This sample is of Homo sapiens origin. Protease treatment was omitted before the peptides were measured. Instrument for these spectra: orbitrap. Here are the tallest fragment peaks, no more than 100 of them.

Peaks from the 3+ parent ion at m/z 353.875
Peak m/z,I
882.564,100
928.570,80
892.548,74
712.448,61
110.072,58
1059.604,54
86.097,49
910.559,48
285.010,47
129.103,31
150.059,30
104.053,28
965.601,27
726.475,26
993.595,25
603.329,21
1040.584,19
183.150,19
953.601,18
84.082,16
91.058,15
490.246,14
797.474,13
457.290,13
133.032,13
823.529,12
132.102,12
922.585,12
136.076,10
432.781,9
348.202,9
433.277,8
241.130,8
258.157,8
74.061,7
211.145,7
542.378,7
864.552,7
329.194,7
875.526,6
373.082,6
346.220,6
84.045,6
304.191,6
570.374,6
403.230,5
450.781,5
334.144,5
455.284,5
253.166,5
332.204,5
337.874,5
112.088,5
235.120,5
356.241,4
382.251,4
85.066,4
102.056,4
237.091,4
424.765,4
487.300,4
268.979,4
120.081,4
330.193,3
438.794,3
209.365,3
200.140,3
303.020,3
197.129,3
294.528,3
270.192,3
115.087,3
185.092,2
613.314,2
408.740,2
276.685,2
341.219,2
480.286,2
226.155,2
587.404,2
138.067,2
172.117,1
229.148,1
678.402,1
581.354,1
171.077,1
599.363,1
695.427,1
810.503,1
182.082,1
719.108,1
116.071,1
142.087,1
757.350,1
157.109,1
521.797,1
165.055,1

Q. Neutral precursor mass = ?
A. 1058.603 Da, obtained as 3 × (m/z − 1.00728).

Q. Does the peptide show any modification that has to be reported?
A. Negative.

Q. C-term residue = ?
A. Methionine [M].

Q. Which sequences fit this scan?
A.
* TRAKLRPSM - 0.99

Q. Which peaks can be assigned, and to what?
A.
a1 74.061
K-NH3 immonium 84.082
L/I immonium 86.097
M immonium 104.053
R-NH3 immonium 112.088
y1 150.059
b4++ 229.148
y2 237.091
b2-NH3 241.130
b2 258.157
b5-H2O++ 276.685
b3 329.194
y3 334.144
precursor-NH3+++ 348.202
internal-RAK 356.241
b4 457.290
y4 490.246
a5 542.378
b5 570.374
y5 603.329
b6 726.475
b7 823.529
a8 882.564
b8-H2O 892.548
b8 910.559
precursor 1059.604

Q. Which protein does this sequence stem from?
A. Interleukin-1 receptor-associated kinase 3 (IRAK3, Q9Y616), residues 428 to 436.

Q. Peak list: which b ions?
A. b2, b3, b4, b5, b6, b7 and b8.

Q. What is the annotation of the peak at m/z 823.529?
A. The signal at m/z 823.529 corresponds to b7, namely the first 7 residues (TRAKLRP), charge 1+.